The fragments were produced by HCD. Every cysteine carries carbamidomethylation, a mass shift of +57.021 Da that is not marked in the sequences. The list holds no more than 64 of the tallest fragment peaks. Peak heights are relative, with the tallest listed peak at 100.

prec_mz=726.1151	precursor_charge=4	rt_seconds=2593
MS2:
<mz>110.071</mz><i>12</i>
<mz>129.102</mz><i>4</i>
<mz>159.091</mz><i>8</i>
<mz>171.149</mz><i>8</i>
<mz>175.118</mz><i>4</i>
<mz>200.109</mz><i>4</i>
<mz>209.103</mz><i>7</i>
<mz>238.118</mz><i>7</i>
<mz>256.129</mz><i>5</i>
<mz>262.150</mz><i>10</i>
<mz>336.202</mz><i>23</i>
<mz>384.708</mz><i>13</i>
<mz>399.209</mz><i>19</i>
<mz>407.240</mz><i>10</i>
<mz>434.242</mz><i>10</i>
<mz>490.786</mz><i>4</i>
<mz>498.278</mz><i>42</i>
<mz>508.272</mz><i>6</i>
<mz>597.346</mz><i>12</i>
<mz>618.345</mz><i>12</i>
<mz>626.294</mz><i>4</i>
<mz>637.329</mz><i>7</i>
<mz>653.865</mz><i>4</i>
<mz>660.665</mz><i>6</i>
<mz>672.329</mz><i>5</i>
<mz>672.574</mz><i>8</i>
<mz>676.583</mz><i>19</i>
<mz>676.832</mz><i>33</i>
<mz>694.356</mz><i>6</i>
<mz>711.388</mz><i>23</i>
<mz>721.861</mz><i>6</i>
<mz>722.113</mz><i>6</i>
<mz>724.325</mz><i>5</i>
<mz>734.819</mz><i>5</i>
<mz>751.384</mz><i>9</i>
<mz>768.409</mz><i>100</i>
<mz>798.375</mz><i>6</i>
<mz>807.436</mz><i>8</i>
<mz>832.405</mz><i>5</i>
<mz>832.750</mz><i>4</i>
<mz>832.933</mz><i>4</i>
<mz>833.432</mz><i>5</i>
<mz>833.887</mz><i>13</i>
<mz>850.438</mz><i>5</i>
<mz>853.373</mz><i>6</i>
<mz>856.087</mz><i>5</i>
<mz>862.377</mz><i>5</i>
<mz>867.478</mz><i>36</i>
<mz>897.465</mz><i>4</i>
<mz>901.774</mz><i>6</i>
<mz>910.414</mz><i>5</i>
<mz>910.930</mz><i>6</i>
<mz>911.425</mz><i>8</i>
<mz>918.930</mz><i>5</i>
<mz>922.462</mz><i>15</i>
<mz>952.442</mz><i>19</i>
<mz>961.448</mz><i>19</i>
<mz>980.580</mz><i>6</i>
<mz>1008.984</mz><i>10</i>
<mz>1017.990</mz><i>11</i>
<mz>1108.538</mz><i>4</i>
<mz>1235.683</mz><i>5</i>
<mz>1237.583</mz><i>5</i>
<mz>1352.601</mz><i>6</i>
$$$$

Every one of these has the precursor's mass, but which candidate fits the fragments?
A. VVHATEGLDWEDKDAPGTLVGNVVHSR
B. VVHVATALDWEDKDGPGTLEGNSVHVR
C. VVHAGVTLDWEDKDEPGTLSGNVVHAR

Select A (VVHATEGLDWEDKDAPGTLVGNVVHSR). Matched ions (b and y): 35 for A, 9 for B and 6 for C.

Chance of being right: 0.99
Identified fragments:
  768.409 y_7
  498.278 y_4
  867.478 y_8
  676.832 y_25^4 iso1
  336.202 b_3
  711.388 y_6
  399.209 y_3
  676.583 y_25^4
  952.442 b_18-H2O^2
  961.448 b_18^2
  922.462 b_9
  833.887 b_15^2
  384.708 y_7^2
  618.345 y_12^2
  110.071 imm. H
  597.346 y_5
  1017.990 b_19^2
  434.242 y_8^2
  1008.984 b_19-H2O^2
  407.240 b_4
  262.150 y_2
  751.384 y_7-NH3
  159.091 imm. W
  807.436 b_8
  171.149 a_2
  911.425 b_17^2 iso1
  238.118 internal-PGT-H2O
  209.103 internal-HA
  637.329 b_6
  694.356 b_7
  798.375 b_14^2
  910.930 b_17^2
  901.774 y_25^3
  660.665 y_18^3
  1352.601 b_12
  722.113 precursor-NH3^4 iso1
  721.861 precursor-NH3^4
  1237.583 b_11
  832.405 y_23^3
  856.087 y_24^3
  1235.683 y_12
  256.129 internal-PGT
  833.432 y_16^2 iso1
  897.465 y_17^2
  1108.538 b_10
  653.865 y_13^2
  200.109 y_3^2
  175.118 y_1
  832.933 y_16^2
  490.786 y_9^2